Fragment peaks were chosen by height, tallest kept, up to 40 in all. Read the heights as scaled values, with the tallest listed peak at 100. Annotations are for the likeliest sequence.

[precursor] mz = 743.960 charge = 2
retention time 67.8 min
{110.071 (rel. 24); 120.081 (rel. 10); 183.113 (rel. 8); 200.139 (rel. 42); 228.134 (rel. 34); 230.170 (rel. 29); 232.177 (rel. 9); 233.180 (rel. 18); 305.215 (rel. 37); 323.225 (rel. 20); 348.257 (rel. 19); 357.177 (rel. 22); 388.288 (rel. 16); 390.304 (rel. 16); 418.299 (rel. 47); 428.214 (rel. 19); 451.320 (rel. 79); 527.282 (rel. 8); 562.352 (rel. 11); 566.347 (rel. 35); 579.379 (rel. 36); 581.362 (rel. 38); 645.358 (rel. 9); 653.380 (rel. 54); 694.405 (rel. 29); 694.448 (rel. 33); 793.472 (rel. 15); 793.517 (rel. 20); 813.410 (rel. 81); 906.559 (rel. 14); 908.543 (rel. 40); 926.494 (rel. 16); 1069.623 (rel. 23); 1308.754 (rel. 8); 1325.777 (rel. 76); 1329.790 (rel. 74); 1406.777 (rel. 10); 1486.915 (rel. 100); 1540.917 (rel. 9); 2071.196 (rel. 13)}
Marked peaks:
305.215	tag ion
390.304	a1
418.299	b1
451.320	y1
562.352	y2-17
579.379	y2
581.362	b2
694.405	y3
694.448	b3
793.472	y4
793.517	b4
906.559	y5
908.543	b5
1069.623	y6
1486.915	parent
Peptide candidates:
#1 [+304.2071]-LYLVDQK[+304.2071] [near certain]
Formula: C57[13C]14H117N11[15N]4O18; Theoretical neutral mass: 1485.9052 Da; Matched intensity: 45%; Backbone bonds with an ion: 6 of 6; Protein: Nuclear restricted protein in brain (Enc1, A0A8I5Y5L9); Species: Rattus norvegicus; Measured neutral mass: 1485.905 Da; Stretches of unproven order: none

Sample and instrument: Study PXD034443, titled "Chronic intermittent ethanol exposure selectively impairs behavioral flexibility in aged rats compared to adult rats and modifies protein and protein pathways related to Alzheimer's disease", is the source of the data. The analysed material came from Rattus norvegicus. The sample: material: hippocampus; time: aged (70 weeks old at start); tmt mix: ethanol gavage and water gavage rats; fraction: 13. The enzyme used for digestion was trypsin. The experiment used Q Exactive HF as its mass spectrometer.